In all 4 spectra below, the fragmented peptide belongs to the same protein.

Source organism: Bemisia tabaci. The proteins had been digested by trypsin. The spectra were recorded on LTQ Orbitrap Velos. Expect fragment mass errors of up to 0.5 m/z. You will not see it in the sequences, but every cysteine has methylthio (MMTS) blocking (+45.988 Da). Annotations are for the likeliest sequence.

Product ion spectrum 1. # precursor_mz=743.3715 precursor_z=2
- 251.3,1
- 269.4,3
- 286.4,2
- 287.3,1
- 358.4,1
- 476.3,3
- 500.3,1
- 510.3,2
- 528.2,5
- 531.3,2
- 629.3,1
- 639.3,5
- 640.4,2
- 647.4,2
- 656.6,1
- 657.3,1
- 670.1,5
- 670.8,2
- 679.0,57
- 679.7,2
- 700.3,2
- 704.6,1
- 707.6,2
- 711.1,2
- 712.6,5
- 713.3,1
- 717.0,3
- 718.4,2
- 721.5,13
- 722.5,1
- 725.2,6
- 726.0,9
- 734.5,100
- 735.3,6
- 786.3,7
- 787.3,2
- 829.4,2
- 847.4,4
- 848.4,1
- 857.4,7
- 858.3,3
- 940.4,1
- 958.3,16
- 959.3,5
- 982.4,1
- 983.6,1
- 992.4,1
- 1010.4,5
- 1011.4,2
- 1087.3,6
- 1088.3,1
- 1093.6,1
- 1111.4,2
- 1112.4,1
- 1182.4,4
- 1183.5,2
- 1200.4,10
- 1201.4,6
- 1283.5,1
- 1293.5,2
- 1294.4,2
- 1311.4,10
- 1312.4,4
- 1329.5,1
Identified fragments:
m/z 476.3: y4
m/z 639.3: y5
m/z 786.3: y6
m/z 857.4: y7
m/z 958.3: y8
m/z 1087.3: y9
m/z 1200.4: y10
m/z 679.0: y11^2+
m/z 528.2: b4
m/z 847.4: b7
m/z 1010.4: b8
m/z 1311.4: b11
m/z 1293.5: b11-H2O
m/z 734.5: prec-H2O^2+
m/z 640.4: y5 isotope
m/z 787.3: y6 isotope
m/z 848.4: b7 isotope
m/z 858.3: y7 isotope
m/z 959.3: y8 isotope
m/z 1011.4: b8 isotope
m/z 1088.3: y9 isotope
m/z 1201.4: y10 isotope
m/z 1312.4: b11 isotope
Peptide: ERLETAFYTAER (confidence 99%)

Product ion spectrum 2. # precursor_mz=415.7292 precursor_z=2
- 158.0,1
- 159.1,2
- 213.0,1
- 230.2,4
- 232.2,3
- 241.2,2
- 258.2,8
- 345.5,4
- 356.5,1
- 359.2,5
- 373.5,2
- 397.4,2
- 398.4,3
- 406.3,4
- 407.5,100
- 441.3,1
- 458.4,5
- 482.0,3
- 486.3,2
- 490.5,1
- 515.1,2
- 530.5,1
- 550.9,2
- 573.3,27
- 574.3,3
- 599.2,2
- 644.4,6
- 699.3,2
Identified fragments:
m/z 232.2: y2
m/z 573.3: y5
m/z 644.4: y6
m/z 258.2: b2
m/z 486.3: b4
m/z 230.2: a2
m/z 574.3: y5 isotope
Peptide: WADLLGR (confidence 99%)

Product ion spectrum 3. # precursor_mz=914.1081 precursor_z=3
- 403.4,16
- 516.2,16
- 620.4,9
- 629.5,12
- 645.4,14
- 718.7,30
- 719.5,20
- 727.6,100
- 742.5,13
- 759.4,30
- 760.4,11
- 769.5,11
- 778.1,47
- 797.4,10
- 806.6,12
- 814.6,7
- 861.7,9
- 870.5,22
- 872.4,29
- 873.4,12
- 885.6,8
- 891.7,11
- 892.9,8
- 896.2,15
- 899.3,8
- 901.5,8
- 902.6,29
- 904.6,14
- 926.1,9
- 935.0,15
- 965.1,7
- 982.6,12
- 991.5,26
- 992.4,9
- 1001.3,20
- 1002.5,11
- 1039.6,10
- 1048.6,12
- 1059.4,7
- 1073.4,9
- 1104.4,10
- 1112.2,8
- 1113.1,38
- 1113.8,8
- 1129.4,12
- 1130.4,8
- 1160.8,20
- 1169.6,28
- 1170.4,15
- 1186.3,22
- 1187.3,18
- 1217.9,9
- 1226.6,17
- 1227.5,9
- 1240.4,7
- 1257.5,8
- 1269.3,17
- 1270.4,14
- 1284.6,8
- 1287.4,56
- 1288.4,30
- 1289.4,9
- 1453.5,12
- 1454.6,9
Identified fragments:
m/z 516.2: y4
m/z 645.4: y5
m/z 759.4: y6
m/z 872.4: y7
m/z 1001.3: y8
m/z 1129.4: y9
m/z 1257.5: y10
m/z 629.5: y10^2+
m/z 1453.5: y12
m/z 727.6: y12^2+
m/z 778.1: y13^2+
m/z 899.3: y15^2+
m/z 1073.4: b9
m/z 1186.3: b10
m/z 1287.4: b11
m/z 742.5: b13^2+
m/z 806.6: b14^2+
m/z 870.5: b15^2+
m/z 935.0: b16^2+
m/z 991.5: b17^2+
m/z 1048.6: b18^2+
m/z 1113.1: b19^2+
m/z 1169.6: b20^2+
m/z 1226.6: b21^2+
m/z 1240.4: y10-NH3
m/z 797.4: b14-H2O^2+
m/z 982.6: b17-H2O^2+
m/z 1039.6: b18-H2O^2+
m/z 760.4: y6 isotope
m/z 873.4: y7 isotope
m/z 1002.5: y8 isotope
m/z 1130.4: y9 isotope
m/z 1187.3: b10 isotope
m/z 1288.4: b11 isotope
m/z 1454.6: y12 isotope
Peptide: SSQEFHLDELTPVQQELNEINNR (confidence 99%)

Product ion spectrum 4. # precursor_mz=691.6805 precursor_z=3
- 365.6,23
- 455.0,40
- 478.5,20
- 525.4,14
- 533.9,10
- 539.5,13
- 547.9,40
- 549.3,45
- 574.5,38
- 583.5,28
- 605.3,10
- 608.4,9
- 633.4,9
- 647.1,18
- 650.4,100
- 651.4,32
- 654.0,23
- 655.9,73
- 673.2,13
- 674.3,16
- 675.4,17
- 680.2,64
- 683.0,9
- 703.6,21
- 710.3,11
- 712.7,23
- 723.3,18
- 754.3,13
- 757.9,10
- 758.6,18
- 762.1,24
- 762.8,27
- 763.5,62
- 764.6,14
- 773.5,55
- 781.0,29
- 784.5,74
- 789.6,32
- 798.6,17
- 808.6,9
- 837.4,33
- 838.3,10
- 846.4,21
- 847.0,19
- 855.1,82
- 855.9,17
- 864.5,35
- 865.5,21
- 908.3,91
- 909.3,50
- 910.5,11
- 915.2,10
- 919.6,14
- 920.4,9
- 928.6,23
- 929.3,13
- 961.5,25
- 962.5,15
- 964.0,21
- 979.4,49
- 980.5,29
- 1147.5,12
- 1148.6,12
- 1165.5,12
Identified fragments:
m/z 478.5: y4
m/z 549.3: y5
m/z 650.4: y6
m/z 763.5: y7
m/z 864.5: y8
m/z 979.4: y9
m/z 1165.5: y10
m/z 583.5: y10^2+
m/z 608.4: b5
m/z 723.3: b6
m/z 837.4: b7
m/z 908.3: b8
m/z 455.0: b8^2+
m/z 547.9: b9^2+
m/z 605.3: b10^2+
m/z 655.9: b11^2+
m/z 712.7: b12^2+
m/z 762.8: b13^2+
m/z 798.6: b14^2+
m/z 855.1: b15^2+
m/z 928.6: b16^2+
m/z 964.0: b17^2+
m/z 919.6: b16-H2O^2+
m/z 789.6: b14-H2O^2+ or y14^2+
m/z 651.4: y6 isotope
m/z 764.6: y7 isotope
m/z 838.3: b7 isotope
m/z 865.5: y8 isotope
m/z 909.3: b8 isotope
m/z 980.5: y9 isotope
Peptide: HIEDLDNAWDTITALFAK (confidence 99%)

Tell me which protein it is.
Dystonin (BEMITA_LOCUS4293, A0A9P0A7J0).